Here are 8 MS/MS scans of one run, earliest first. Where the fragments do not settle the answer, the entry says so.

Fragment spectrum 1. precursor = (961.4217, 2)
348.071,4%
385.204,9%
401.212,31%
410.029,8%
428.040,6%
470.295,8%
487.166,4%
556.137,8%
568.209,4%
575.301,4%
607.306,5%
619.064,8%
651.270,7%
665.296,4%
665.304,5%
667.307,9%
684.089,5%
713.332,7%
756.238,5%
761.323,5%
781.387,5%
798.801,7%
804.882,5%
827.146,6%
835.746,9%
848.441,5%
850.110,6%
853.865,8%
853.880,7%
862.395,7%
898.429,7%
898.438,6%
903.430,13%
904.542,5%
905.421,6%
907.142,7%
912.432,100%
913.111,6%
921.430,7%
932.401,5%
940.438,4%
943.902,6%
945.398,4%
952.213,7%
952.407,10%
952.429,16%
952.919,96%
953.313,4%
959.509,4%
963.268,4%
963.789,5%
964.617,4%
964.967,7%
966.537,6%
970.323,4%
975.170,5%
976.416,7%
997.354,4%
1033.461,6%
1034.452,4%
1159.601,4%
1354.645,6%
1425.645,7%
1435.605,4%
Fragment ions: 401.212: y3, 568.209: y4, 1033.461: y8, 853.880: y14^2, 665.304: b6, 976.416: b9, 1354.645: b12, 761.323: b13^2, 607.306: y5-H3PO4, 848.441: y7-H3PO4, 804.882: y14-H3PO4^2, 912.432: precursor-H3PO4^2, 952.407: precursor-H2O^2, 952.919: precursor-NH3^2
Proposed sequence: NTPSQHSHSIQHS[+79.9663]PER
Confidence: 0.90
Formula: C75H117N28O30P; Precursor mass error: +3.1 ppm; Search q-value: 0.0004; Source protein: Bcl-2-associated transcription factor 1 (BCLAF1, Q9NYF8); Taxon: Homo sapiens

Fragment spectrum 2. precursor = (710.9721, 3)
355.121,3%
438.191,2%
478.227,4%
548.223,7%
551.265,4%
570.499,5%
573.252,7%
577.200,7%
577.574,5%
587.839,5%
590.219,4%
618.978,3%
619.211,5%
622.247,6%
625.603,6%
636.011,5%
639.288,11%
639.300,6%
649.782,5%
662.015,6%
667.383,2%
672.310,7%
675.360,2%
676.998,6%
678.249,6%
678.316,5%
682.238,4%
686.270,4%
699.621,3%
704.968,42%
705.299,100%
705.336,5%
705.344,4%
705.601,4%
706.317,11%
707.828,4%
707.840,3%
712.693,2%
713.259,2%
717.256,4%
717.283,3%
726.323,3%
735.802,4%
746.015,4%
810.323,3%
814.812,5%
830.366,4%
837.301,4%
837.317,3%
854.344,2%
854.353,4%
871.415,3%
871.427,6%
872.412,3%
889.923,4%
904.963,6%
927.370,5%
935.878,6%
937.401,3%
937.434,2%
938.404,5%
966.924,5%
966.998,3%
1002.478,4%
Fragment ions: 871.415: y8, 639.288: y11^2, 707.828: y12^2, 937.401: y16^2, 717.256: b6, 854.344: b7, 935.878: b16^2, 355.121: b3-H2O, 837.301: b7-NH3, 622.247: b10-NH3^2, 927.370: b16-NH3^2, 678.316: precursor-H3PO4^3, 704.968: precursor-H2O^3, 705.299: precursor-NH3^3, 872.412: y8+i
Proposed sequence: QEDTENHPKT[+79.9663]PESAPENK
Confidence: 0.90
Formula: C84H132N25O38P; Precursor mass error: +2.0 ppm; Source protein: Msx2-interacting protein (SPEN, Q96T58); Taxon: Homo sapiens

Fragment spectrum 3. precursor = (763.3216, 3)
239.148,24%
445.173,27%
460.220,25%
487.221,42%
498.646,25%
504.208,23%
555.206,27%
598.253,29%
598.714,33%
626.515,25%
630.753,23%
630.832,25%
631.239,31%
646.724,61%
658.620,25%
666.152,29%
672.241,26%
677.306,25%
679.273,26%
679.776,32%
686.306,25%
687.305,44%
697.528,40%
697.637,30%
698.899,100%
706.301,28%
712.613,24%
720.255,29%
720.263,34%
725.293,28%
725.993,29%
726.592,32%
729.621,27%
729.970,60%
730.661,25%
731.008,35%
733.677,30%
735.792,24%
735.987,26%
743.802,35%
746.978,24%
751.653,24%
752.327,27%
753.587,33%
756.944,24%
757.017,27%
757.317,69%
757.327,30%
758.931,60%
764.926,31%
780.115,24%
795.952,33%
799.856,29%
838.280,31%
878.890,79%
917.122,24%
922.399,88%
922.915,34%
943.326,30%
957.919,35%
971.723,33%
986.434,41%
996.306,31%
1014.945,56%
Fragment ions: 630.753: y12^2, 679.273: y13^2, 799.856: y15^2, 878.890: y17^2, 922.399: y18^2, 957.919: y19^2, 986.434: y20^2, 1014.945: y21^2, 445.173: b6, 730.661: precursor-H3PO4^3, 757.317: precursor-H2O^3, 679.776: y13^2+i
Proposed sequence: DGSGGASGTLQPSSGGGSSNS[+79.9663]RER
Confidence: 0.20
Competing matches: DGSGGASGTLQPSSGGGS[+79.9663]SNSRER (0.20); DGSGGASGTLQPSSGGGSS[+79.9663]NSRER (0.20); DGSGGASGTLQPSS[+79.9663]GGGSSNSRER (0.15)
Positional isomers that this scan does not fully resolve.

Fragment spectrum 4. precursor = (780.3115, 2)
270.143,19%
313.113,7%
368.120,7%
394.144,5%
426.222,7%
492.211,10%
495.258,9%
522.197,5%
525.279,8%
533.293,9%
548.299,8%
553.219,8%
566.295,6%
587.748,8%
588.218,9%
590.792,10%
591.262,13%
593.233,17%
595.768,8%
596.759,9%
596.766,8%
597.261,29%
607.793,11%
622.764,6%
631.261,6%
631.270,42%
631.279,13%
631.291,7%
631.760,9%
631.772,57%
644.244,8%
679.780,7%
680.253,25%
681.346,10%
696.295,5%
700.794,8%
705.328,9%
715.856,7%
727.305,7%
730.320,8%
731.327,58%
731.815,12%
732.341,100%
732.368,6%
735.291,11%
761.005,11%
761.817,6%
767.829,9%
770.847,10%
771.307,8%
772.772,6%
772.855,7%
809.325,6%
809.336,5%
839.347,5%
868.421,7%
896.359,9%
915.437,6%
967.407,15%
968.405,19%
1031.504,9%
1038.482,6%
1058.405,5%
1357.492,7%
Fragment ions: 809.325: y9, 896.359: y10, 967.407: y11, 596.759: y14^2, 680.253: y15^2, 368.120: b3, 522.197: b5, 593.233: b6, 587.748: y14-H2O^2, 631.270: y15-H3PO4^2, 270.143: b3-H3PO4, 495.258: b6-H3PO4, 566.295: b7-H3PO4, 731.327: precursor-H3PO4^2, 771.307: precursor-H2O^2
Proposed sequence: SLS[+79.9663]PGAASSSSGDGDGK
Confidence: 0.90
Formula: C57H95N18O31P; Precursor mass error: -4.1 ppm; Source protein: Zinc finger protein AEBP2 (AEBP2, Q6ZN18); Taxon: Homo sapiens

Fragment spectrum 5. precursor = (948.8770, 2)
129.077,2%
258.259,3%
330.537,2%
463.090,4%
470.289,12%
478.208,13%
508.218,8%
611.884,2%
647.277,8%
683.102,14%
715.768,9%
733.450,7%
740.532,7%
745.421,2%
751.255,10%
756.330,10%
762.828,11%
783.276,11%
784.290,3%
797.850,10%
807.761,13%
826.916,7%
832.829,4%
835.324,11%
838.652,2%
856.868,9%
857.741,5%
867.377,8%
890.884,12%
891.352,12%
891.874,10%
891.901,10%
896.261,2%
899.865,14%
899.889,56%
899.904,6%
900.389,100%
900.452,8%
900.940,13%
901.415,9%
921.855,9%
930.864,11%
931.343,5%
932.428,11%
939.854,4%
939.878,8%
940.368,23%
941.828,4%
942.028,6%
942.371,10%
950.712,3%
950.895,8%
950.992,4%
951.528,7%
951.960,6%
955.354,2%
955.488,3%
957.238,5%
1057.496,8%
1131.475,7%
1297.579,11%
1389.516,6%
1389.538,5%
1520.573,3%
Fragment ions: 508.218: y4, 932.428: y8, 715.768: y12^2, 784.290: y13^2, 891.352: y15^2, 1389.538: b12, 1520.573: b13, 1131.475: y10-NH3, 899.889: precursor-H3PO4^2, 939.878: precursor-H2O^2, 940.368: precursor-NH3^2, 900.389: precursor-H3PO4^2+i
Proposed sequence: DLTHS[+79.9663]DSESSLHMSDR
Confidence: 0.80
Competing matches: DLTHSDS[+79.9663]ESSLHMSDR (0.05)
Positional isomers that this scan does not fully resolve.
Source protein: Stromal interaction molecule 1 (STIM1, Q13586); Taxon: Homo sapiens

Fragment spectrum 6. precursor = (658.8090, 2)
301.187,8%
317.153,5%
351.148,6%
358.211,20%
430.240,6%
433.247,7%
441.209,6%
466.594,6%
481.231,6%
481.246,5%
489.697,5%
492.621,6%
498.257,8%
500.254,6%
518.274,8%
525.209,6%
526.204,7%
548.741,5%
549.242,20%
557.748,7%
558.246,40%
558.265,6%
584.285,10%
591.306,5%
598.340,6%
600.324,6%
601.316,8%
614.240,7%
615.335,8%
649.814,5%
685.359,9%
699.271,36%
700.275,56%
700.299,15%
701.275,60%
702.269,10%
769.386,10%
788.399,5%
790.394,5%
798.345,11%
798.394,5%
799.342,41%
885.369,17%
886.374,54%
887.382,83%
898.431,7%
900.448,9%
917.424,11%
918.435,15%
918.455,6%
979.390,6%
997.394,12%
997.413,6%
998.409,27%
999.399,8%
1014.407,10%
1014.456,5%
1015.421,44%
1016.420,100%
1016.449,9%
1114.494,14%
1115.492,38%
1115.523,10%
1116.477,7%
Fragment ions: 301.187: y3, 1115.523: y12, 558.265: y12^2, 887.382: b10, 1016.420: b11, 998.409: b11-H2O, 999.399: b11-NH3
Proposed sequence: SNKGEEGGAGEPGK
Confidence: 0.60

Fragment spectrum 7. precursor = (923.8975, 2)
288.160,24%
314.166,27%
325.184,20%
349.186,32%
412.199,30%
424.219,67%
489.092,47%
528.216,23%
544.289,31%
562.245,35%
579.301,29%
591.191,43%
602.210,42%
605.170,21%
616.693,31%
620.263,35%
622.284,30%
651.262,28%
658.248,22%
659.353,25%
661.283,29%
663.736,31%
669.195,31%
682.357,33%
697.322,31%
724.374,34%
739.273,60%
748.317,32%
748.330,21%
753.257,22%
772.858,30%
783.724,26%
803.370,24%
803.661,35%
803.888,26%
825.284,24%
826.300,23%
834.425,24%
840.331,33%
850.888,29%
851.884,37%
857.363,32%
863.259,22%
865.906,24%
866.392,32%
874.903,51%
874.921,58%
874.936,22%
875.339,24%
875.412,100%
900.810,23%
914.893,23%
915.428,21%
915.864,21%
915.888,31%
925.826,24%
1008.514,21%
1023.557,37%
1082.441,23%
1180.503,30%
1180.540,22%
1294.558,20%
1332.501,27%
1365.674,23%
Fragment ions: 602.210: y5, 739.273: y6, 840.331: y7, 1082.441: y9, 424.219: b4, 651.262: b6-NH3, 748.317: b7-NH3, 325.184: a3, 874.903: precursor-H3PO4^2, 914.893: precursor-H2O^2
Proposed sequence: [-17.0265]-QQIAEDPELTHSSS[+79.9663]NK
Confidence: 0.40
Competing matches: [-17.0265]-QQIAEDPELTHSS[+79.9663]SNK (0.30); [-17.0265]-QQIAEDPELTHS[+79.9663]SSNK (0.20)
Positional isomers that this scan does not fully resolve.
Source protein: Ras-related protein Rab-23 (RAB23, Q9ULC3); Taxon: Homo sapiens

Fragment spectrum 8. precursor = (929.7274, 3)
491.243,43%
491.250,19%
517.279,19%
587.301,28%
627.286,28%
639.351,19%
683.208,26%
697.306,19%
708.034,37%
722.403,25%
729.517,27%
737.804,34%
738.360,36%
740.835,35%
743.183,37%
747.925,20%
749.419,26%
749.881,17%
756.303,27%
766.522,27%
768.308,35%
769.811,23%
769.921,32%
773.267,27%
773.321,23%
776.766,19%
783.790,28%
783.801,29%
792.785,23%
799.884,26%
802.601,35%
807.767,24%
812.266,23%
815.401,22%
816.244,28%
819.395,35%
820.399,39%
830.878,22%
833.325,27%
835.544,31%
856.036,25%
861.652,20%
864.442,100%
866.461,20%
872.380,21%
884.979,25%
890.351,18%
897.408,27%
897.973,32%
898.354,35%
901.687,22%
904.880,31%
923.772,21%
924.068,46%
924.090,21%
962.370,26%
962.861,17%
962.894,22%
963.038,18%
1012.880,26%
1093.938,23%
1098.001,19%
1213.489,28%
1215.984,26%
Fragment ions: 491.243: y4, 864.442: y7, 627.286: y10^2, 820.399: b7, 833.325: b14^2, 962.370: b16^2, 587.301: y5-NH3, 1215.984: y20-H2O^2
Proposed sequence: LPQQDHTTTTDS[+79.9663]EMEEPYLQESK
Confidence: 0.30
Competing matches: LPQQDHTTTT[+79.9663]DSEMEEPYLQESK (0.10); LPQQDHTTT[+79.9663]TDSEMEEPYLQESK (0.10); LPQQDHTT[+79.9663]TTDSEMEEPYLQESK (0.10)
Positional isomers that this scan does not fully resolve.

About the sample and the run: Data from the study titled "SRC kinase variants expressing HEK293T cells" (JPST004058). The biological source of the sample is Homo sapiens. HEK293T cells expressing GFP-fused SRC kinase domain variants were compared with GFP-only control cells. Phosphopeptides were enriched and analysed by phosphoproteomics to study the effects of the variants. The sample: strain: HEK293T; material: cell lysate; extract: TiO2 phosphopeptide enrichment; genotype: GFP only (control). Protease: trypsin.